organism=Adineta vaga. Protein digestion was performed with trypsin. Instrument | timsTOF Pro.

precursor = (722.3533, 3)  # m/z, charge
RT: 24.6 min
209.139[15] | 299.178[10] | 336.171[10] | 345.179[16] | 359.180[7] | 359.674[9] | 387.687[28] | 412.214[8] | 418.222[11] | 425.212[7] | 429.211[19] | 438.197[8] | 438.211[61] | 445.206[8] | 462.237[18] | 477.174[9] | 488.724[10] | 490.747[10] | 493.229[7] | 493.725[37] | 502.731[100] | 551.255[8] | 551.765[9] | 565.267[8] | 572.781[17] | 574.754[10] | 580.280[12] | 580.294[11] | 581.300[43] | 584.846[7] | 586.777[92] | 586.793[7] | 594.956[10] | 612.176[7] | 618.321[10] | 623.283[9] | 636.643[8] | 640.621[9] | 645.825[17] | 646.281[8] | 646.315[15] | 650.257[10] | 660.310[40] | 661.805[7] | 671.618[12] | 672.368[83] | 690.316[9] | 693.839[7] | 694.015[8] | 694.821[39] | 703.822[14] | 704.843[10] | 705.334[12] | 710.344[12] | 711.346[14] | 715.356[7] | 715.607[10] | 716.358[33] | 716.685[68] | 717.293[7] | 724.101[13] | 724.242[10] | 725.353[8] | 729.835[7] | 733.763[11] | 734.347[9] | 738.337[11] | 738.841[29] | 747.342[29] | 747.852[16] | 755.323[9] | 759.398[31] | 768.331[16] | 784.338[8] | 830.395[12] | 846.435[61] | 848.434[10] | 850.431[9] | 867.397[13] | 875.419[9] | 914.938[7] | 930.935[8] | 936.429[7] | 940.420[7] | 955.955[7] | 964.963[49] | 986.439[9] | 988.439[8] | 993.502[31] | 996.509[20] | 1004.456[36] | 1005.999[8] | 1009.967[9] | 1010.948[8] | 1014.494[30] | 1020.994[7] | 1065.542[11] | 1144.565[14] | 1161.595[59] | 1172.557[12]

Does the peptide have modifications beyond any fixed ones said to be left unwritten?
No, there is none to report.

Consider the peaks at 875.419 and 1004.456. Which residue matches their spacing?
Observed 129.037, residue mass 129.043, matched to glutamate (E).

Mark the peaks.
209.139 -> a2, 359.180 -> b6^2+, 387.687 -> b7^2+, 429.211 -> b8-H2O^2+, 438.211 -> b8^2+, 445.206 -> y4-NH3, 462.237 -> y4, 493.725 -> b9-H2O^2+, 502.731 -> b9^2+, 551.255 -> b10^2+, 572.781 -> y11-NH3^2+, 580.280 -> b5, 581.300 -> y11^2+, 586.777 -> b11^2+, 645.825 -> y12^2+, 660.310 -> b12^2+, 672.368 -> y6, 694.821 -> b13-H2O^2+, 703.822 -> b13^2+, 716.358 -> precursor-H2O^3+, 716.685 -> precursor-NH3^3+, 738.337 -> b14-H2O^2+, 738.841 -> b14-NH3^2+, 747.342 -> b14^2+, 759.398 -> y7, 846.435 -> y8, 875.419 -> b8, 955.955 -> y18-H2O^2+, 964.963 -> y18^2+, 986.439 -> b9-H2O, 993.502 -> y9, 1004.456 -> b9, 1005.999 -> y19-NH3^2+, 1009.967 -> b19^2+, 1014.494 -> y19^2+, 1144.565 -> y11-NH3, 1161.595 -> y11, 1172.557 -> b11

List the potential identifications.
HVTQNHGTEPAFSSPLNSNK
ID confidence: 0.99